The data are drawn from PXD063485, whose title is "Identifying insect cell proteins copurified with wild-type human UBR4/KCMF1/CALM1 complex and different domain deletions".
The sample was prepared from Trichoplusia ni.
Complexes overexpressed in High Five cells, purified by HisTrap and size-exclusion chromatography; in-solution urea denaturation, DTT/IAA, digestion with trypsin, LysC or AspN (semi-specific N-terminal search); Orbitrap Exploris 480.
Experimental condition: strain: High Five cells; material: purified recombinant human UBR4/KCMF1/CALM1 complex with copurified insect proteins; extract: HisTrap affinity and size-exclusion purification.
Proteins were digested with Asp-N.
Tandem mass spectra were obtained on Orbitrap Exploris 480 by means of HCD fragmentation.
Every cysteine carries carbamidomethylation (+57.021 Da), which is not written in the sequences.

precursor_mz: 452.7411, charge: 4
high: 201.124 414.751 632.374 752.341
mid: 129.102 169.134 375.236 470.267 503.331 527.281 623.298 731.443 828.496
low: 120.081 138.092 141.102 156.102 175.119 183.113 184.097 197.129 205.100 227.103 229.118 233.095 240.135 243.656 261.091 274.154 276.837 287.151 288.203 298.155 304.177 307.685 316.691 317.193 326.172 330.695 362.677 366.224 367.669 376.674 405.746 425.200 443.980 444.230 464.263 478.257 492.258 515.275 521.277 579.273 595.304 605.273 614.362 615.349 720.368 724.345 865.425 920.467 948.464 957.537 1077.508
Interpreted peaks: y1 +R 175.119 | y2 +L 288.203 | y3 +S 375.236 | y4 +K 503.331 | y5 +E 632.374 | y5 2+ 316.691 | y6 +V 731.443 | y6 2+ 366.224 | y7 +P 828.496 | y7 2+ 414.751 | y7 3+ 276.837 | y8 +E 957.537 | y12 3+ 478.257 | y13 3+ +F 527.281 | b2 +DL 229.118 | b6 720.368 | b9 +MEP 1077.508 | y4-NH3 2+ 243.656 | y5-H2O 614.362 | y5-NH3 615.349 | y5-H2O 2+ 307.685 | y7-H2O 2+ 405.746 | y8-H2O 2+ 470.267 | a2 201.124 | int. PV-CO 169.134 | int. PV 197.129 | int. TM-CO 205.100 | int. EP 227.103 | int. TM 233.095 | int. ME 261.091 | int. FR 304.177 | int. EPV 326.172 | int. FRST 492.258 | imm(F) 120.081
Ranked matches:
1. DLFRSTMEPVEKSLR, 0.99
Modified residues: none | Chemical formula: C78H130N22O25S | Calculated mass: 1806.9298 Da | Precursor mass error: +3.0 ppm | Explained intensity: 72% | Bond coverage: 11 of 14 | Order not shown by the fragments: D1-L2, R4-T6